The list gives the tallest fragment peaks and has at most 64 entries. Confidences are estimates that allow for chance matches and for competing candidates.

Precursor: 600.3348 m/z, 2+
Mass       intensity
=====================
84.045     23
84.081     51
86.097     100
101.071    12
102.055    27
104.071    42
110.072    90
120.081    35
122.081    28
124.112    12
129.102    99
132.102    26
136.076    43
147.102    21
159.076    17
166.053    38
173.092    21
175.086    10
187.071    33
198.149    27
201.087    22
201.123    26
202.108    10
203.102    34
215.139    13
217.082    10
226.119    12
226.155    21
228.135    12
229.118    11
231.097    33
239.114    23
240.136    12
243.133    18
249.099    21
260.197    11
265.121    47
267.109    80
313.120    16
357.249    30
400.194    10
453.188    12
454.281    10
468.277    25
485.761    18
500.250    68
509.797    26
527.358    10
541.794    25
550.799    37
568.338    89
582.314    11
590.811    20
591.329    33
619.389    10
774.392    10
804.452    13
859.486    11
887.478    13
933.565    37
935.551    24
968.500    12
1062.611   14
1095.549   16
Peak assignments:
ion	m/z
immonium L/I	86.10
immonium H	110.07
parent-64(2+)	568.34
b2	267.11
immonium K-17	84.08
y2	265.12
y7	933.57
parent-18(2+)	591.33
immonium E	102.06
y2-64	201.12
b8(2+)	541.79
b7(2+)	468.28
b7	935.55
a2	239.11
immonium E-18	84.05
b2-18	249.10
y8	1062.61
b6-18	804.45
b3	453.19
y5	619.39
Potential peptides:
1) HEWKKLIM[Oxidation]V (almost certain, 99%)
Elemental formula: C56H90N14O13S; Error: +1.5 ppm; Matched intensity: 43%; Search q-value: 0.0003; Taxon: Homo sapiens; Observed mass: 1198.655 Da; Stretches of unproven order: K5-I7

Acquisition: Organism(s): Homo sapiens. Sample conditions: strain: HMy2.C1R transfected with HLA-B*40:02; material: B lymphoblastoid cells; extract: HLA class I-bound peptides (W6/32 immunoaffinity, acid elution). The samples were not digested with a protease. Instrument: Q Exactive, HCD.